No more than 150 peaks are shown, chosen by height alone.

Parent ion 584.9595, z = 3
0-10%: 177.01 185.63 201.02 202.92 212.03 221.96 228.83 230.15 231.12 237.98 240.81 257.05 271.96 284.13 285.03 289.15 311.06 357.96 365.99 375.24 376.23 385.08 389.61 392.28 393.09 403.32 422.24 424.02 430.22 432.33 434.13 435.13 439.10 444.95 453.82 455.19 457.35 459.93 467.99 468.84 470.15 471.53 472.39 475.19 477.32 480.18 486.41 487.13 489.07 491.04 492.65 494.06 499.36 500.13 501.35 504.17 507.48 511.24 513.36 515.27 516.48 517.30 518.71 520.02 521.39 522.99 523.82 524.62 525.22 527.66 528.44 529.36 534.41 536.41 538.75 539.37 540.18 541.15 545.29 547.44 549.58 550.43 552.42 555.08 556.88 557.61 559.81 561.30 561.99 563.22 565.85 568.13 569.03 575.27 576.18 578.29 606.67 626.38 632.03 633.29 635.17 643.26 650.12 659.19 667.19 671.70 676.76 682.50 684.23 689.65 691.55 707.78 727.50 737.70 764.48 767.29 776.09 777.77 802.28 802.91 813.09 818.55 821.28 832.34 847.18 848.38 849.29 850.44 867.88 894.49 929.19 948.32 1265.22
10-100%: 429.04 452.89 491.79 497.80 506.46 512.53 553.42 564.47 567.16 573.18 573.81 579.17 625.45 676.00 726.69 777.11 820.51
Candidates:
1. ISTTTSEEPC(+57.02)RDK(+229.16) 99%
PTMs: carbamidomethylation on C10 and a TMT 6/10/11-plex tag on K13; Elemental formula: C68[13C]4H122N19[15N]O28S; Error: +0.2 ppm; Matched intensity: 35%; Bond coverage: 8 of 12; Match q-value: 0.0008; Source protein: T-box transcription factor TBX3 (TBX3, O15119); Protein positions: 395-407; Measured neutral mass: 1751.857 Da; Residues the ladder does not order: S6-E7, P9-D12
Peak annotations: y1 (376.23); b4 (403.32); y5++ (452.89); b5 (504.17); y11-H2O+++ (512.53); y6++ (517.30); y11+++ (518.71); parent-H2O+++ (579.17); y8++ (625.45); y9++ (676.00); y10++ (726.69); y11++ (777.11); y12++ (820.51); b8 (849.29)

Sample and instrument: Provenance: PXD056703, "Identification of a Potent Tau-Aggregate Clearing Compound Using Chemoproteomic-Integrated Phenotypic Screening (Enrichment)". Sample source (organism): Homo sapiens. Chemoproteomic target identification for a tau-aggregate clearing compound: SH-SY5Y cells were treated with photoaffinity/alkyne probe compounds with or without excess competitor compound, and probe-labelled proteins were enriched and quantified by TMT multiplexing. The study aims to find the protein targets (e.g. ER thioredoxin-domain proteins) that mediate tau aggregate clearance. Sample conditions: strain: SH-SY5Y; material: cell lysate; extract: streptavidin enrichment of probe-labelled proteins. Protein cleavage by trypsin. The instrument in this experiment was Orbitrap Fusion Lumos; ions were fragmented by CID. Low-resolution MS/MS; allow 0.5 m/z on fragment masses.